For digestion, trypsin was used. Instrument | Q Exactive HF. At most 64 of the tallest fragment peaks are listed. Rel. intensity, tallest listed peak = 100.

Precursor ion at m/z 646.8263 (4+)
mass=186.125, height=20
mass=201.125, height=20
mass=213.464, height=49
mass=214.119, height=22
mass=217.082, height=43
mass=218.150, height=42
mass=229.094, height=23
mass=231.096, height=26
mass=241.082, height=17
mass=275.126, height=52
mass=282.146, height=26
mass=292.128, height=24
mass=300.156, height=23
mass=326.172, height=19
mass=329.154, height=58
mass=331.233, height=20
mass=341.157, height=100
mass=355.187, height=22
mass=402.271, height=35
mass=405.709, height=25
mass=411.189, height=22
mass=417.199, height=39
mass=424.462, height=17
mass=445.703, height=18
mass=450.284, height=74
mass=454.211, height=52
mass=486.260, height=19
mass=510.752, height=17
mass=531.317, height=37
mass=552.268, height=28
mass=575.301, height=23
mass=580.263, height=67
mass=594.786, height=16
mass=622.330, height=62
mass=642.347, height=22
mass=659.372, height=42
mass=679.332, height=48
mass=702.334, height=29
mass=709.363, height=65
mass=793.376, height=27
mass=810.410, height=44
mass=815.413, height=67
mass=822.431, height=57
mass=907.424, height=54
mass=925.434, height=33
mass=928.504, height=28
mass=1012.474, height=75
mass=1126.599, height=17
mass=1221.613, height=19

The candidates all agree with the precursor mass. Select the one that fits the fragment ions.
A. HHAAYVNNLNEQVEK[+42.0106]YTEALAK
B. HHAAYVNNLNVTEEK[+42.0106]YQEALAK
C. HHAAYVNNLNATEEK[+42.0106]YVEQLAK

The answer is B.

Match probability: 0.99
Fragment matches: 580.26 (b5) | 822.43 (y7) | 907.42 (b8) | 275.13 (b2) | 454.21 (b8²⁺) | 679.33 (b6) | 659.37 (y6) | 218.15 (y2) | 417.20 (b4) | 531.32 (y5) | 402.27 (y4) | 552.27 (a5) | 793.38 (b7) | 642.35 (y6-NH3) | 331.23 (y3) | 201.13 (y2-NH3) | 445.70 (b8-NH3²⁺) | 510.75 (b9²⁺)
Probably mixed in: TDLEKDIISDTSGDFRK (3+, m/z 647.33): 217.08 (b2) | 450.28 (y3) | 622.33 (y5) | 702.33 (b6) | 709.36 (y6) | 810.41 (y7) | 815.41 (b7) | 925.43 (y8) | 928.50 (b8) | 1012.47 (y9)